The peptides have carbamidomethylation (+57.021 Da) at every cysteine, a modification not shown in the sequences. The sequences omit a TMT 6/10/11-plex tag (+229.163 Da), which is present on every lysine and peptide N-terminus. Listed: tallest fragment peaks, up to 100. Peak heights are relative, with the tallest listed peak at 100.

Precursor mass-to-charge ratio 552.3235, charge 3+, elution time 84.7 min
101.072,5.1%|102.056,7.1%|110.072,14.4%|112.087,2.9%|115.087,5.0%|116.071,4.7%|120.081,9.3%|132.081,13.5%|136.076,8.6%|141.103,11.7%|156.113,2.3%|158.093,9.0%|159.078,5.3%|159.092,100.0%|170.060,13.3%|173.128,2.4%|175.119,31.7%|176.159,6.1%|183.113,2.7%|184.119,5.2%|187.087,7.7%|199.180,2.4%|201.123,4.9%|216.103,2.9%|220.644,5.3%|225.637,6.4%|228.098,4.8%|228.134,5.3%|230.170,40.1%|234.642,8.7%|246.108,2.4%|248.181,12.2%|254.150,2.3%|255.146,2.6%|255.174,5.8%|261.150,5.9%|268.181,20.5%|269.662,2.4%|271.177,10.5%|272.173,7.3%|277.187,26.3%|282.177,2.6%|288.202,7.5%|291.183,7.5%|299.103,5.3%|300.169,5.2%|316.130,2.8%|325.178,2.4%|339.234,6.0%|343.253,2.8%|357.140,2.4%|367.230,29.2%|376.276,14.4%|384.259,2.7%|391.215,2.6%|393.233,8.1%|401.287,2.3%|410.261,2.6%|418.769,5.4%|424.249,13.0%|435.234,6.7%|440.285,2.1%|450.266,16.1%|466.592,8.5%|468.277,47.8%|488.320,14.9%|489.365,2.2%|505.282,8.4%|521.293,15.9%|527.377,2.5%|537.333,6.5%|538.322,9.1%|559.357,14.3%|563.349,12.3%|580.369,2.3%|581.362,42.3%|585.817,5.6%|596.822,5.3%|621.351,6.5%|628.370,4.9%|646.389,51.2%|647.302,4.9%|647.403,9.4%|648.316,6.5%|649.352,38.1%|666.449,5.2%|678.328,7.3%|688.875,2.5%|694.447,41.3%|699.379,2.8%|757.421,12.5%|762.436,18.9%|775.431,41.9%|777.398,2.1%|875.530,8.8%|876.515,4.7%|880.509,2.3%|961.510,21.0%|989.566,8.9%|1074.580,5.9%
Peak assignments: 159.09 = immonium W | 646.39 = y6 | 468.28 = b2 | 581.36 = b3 | 775.43 = y7 | 694.45 = b4 | 230.17 = tag ion | 175.12 = y1 | 367.23 = b1 | 961.51 = y8 | 450.27 = b2-18 | 488.32 = y4 | 110.07 = immonium H | 559.36 = y5 | 757.42 = y7-18 | 563.35 = b3-18 | 271.18 = y2-17 | 158.09 = y1-17 | 234.64 = b2^2 | 505.28 = b6^2 | 288.20 = y2 | 291.18 = b3^2 | 102.06 = immonium E | 225.64 = b2-18^2 | 339.23 = a1 | 159.08 = internal SA | 666.45 = a4 | 300.17 = internal LW | 184.12 = b1^2 | 201.12 = internal SL | 228.10 = internal SAS-18 | 112.09 = immonium R-17 | 316.13 = internal WE | 384.26 = y3-17 | 183.11 = internal SL-18 | 282.18 = b3-18^2 | 246.11 = internal SAS | 173.13 = internal SL-28 | 401.29 = y3 | 440.29 = a2
Rank 1: HTILWESASLLR
Est. probability: 99%
Next best: none in contention
Molecular formula: C73[13C]4H124N19[15N]O20
Theoretical neutral mass: 1653.9405 Da
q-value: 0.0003
From protein: Complement C3 (C3, A0ABI8ASK7)
Residues: 1387-1398
Order taken from the database: none

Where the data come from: Organism(s): Felis catus. Conditions of this sample: material: serum. Proteins were proteolysed with trypsin. The measurements were made on Q Exactive.